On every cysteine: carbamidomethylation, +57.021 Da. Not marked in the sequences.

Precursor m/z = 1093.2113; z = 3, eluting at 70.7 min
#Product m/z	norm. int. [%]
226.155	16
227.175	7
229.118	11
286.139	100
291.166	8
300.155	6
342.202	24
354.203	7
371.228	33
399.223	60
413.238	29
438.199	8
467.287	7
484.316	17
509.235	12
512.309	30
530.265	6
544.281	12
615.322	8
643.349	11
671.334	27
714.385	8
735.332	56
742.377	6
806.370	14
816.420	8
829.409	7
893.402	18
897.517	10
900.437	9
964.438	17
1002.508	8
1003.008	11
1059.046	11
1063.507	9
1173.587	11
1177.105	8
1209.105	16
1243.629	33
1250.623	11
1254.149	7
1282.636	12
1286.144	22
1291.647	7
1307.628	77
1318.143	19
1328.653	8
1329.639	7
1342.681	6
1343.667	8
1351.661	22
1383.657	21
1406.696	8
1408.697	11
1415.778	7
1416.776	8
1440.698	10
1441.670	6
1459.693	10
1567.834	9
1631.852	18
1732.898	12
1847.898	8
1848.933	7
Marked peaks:
m/z 226.155: internal PK
m/z 227.175: internal LL
m/z 229.118: internal DL
m/z 286.139: b3+
m/z 291.166: y3+
m/z 342.202: internal DLL
m/z 371.228: a4+
m/z 399.223: b4+
m/z 438.199: y4+
m/z 509.235: y5+
m/z 512.309: b5+
m/z 643.349: b6+
m/z 671.334: y7-CH4SO+
m/z 714.385: b7+
m/z 735.332: y7+
m/z 742.377: y8-CH4SO+
m/z 806.370: y8+
m/z 816.420: y16++
m/z 829.409: y9-CH4SO+
m/z 893.402: y9+
m/z 900.437: y10-CH4SO+
m/z 964.438: y10+
m/z 1002.508: y20++
m/z 1003.008: y20++ isotope
m/z 1059.046: y21++
m/z 1063.507: y11+
m/z 1173.587: y23++
m/z 1177.105: y24-CH4SO++
m/z 1209.105: y24++
m/z 1243.629: y13-CH4SO+
m/z 1286.144: y26-CH4SO++
m/z 1307.628: y13+
m/z 1318.143: y26++
m/z 1351.661: y27-CH4SO++
m/z 1383.657: y27++
m/z 1406.696: y14+
m/z 1631.852: y16+
m/z 1732.898: y17+
m/z 1847.898: y18+
Top hit: AVDLLMAM[Oxidation]ANDLGVDTPKVPFVASAPEAM[Oxidation]SGK
Posterior probability: 99%
Other contenders: -
Chemical formula: C142H233N35O47S3
Monoisotopic mass: 3276.6080 Da
Error: +1.2 ppm
Organism: Moorella thermoacetica
Precursor neutral mass: 3276.612 Da

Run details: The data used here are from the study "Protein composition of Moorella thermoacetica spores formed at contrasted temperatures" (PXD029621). Organism(s): Moorella thermoacetica ATCC 39073. Peptides were produced with trypsin as the protease. Acquisition: HCD on Exactive Plus.